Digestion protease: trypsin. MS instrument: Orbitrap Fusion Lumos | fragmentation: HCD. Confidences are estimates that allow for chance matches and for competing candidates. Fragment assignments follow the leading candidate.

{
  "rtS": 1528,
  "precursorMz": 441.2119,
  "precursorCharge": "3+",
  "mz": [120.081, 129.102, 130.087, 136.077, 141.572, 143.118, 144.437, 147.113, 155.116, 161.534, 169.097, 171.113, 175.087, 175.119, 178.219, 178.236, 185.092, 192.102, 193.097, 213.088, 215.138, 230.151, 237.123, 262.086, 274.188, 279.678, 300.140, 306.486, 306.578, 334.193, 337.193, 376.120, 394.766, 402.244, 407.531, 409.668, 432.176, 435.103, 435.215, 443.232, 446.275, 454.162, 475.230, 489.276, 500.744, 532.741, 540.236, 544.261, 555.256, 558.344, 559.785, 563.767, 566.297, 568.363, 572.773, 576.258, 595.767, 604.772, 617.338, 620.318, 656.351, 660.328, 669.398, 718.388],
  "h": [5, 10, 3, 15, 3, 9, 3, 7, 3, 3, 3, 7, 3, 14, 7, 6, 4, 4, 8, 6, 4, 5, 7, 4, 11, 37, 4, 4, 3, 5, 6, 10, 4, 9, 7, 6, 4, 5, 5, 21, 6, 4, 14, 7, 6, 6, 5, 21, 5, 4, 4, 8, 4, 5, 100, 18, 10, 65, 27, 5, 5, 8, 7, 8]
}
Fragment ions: 143.118 [a2], 171.113 [b2], 175.119 [y1], 230.151 [a3], 279.678 [y4^2], 337.193 [y5^2], 435.215 [parent-H2O^3], 443.232 [y7-CH4SO^2], 475.230 [y7^2], 500.744 [y8-CH4SO^2], 532.741 [y8^2], 544.261 [y9-CH4SO^2], 558.344 [y4], 572.773 [y10-CH4SO^2], 576.258 [y9^2], 595.767 [y10-H2O^2], 604.772 [y10^2], 656.351 [y5-NH3]
Ranked matches:
- LGSDM[Oxidation]EDLRNR, probability 0.99
Modified residues: oxidation on M5 | Monoisotopic mass: 1320.6092 Da | Error: +3.5 ppm | Explained intensity: 56% | Bonds covered: 7 of 10 | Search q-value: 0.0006 | Stretches of unproven order: M5-E6, L8-N10